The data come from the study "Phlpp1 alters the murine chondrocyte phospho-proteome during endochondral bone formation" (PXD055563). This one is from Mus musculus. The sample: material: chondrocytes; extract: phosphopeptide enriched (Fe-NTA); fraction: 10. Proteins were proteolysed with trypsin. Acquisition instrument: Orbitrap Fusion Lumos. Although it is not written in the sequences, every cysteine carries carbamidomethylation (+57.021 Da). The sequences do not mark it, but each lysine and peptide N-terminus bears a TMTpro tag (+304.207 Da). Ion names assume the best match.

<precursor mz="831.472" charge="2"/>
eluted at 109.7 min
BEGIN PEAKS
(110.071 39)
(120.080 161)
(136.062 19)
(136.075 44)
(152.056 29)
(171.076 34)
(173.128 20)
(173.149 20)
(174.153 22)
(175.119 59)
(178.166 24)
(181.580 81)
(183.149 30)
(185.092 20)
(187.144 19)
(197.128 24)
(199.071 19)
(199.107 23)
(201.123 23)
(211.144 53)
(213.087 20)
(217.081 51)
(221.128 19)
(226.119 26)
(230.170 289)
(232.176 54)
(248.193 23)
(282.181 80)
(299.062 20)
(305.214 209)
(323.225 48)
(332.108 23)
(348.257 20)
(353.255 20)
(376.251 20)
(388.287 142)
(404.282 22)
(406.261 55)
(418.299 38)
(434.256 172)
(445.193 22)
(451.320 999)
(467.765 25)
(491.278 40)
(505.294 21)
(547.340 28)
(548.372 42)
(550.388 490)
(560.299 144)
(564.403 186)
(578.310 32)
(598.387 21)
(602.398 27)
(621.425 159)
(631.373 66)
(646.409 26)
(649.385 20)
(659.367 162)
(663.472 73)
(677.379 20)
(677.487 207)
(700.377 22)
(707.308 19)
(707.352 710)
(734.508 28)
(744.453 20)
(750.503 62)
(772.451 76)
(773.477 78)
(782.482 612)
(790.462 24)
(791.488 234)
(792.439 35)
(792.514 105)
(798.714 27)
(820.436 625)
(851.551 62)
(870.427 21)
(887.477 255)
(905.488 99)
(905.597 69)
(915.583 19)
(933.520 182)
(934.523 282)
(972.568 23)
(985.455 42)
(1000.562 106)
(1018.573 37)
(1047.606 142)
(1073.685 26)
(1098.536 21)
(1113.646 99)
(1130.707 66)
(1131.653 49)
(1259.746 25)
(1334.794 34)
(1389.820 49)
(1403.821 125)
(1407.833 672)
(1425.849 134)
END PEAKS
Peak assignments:
ion	m/z
y1 +K	451.320
y2 +L	564.403
y3 +I	677.487
y4 +D	792.514
y5 +L	905.597
b1 +E	434.256
b2 +G	491.278
b5 +S(+79.97)VL	870.427
b6 +D	985.455
b7 +I	1098.536
y7-H3PO4	1073.685
y8-H3PO4	1130.707
b3-H3PO4	560.299
b4-H3PO4	659.367
b5-H3PO4	772.451
b6-H3PO4	887.477
b7-H3PO4	1000.562
b8-H3PO4	1113.646
a1	406.261
parent-H3PO4(2+)	782.482
intact tag	305.214
First choice: EGS(+79.97)VLDILK
Assignment confidence: 0.99
Modifications: phosphorylation on S3; Calculated mass: 1660.9298 Da; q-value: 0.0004; From protein: Nuclear pore complex protein Nup153 (Nup153, E9Q3G8); Location: 601-609; Measured neutral mass: 1660.929 Da; Residues the ladder does not order: S3-V4
Probable second peptide in the scan: EASDIILTDDNFTSIVK (3+), giving b2 505.294, y2 550.388, y3 663.472, b4 707.352, y4 750.503, b5 820.436, y5 851.551, b6 933.520